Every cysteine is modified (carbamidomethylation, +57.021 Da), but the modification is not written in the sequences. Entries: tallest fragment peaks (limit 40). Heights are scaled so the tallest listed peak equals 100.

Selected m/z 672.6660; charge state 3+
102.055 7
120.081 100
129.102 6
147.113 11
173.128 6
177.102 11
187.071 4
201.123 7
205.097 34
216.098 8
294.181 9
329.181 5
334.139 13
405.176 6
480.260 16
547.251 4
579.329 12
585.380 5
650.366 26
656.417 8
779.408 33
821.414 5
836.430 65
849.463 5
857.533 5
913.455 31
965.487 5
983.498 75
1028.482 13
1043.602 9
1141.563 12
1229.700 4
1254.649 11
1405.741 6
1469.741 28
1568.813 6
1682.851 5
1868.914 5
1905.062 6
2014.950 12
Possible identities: {"FGENVSQLLDPNHASM(ox)LK": "near certain"}
Modifications: oxidation on M16 | Matched intensity: 50% | Bond coverage: 10 of 17 | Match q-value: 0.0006 | Observed mass: 2014.976 Da
Ion assignments: 102.055 = E immonium, 120.081 = F immonium, 129.102 = y1-H2O+, 147.113 = y1+, 177.102 = a2+, 187.071 = int. GE, 205.097 = b2+, 216.098 = int. SQ, 329.181 = int. SQL, 334.139 = b3+, 547.251 = b5+, 913.455 = y8+, 1028.482 = y9+, 1141.563 = y10+, 1254.649 = y11+, 1405.741 = y13-CH4SO+, 1469.741 = y13+, 1568.813 = y14+, 1682.851 = y15+, 1868.914 = y17+

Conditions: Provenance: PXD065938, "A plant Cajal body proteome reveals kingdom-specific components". Organism of origin: Nicotiana benthamiana. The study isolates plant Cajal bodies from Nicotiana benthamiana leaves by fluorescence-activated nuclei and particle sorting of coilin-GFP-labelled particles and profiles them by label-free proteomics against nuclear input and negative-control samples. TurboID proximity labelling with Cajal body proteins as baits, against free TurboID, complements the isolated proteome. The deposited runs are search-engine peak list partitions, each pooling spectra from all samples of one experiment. Conditions of this sample: material: leaf nuclear fractions and isolated Cajal bodies; extract: fluorescence-activated sorted nuclei and particles, crosslink reversed; method: label-free, Orbitrap Exploris 480, top20 HCD; pooled peak list. Enzyme used for proteolysis: trypsin. Processing: isotope clusters collapsed and converted to charge 1; other peaks left as measured.